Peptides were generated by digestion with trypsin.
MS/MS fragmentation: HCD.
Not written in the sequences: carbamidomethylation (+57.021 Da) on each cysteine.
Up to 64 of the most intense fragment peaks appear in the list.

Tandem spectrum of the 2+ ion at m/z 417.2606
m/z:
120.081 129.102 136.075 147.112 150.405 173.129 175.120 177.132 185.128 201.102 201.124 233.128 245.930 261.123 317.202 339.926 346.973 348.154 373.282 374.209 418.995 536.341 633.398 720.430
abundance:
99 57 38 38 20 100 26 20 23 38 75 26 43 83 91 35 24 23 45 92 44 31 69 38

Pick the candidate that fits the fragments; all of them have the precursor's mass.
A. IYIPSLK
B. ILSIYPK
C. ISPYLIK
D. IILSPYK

Best fit: C
Match counts for b and y ions: 2 for A, 2 for B, 7 for C and 2 for D.

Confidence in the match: 98%
Assignments: 129.102 y_1-H2O; 136.075 Y immonium; 147.112 y_1; 173.129 a_2; 201.124 b_2; 233.128 int. PY-CO; 261.123 int. PY; 317.202 y_5++; 348.154 int. SPY; 373.282 y_3; 374.209 int. PYL; 536.341 y_4; 633.398 y_5; 720.430 y_6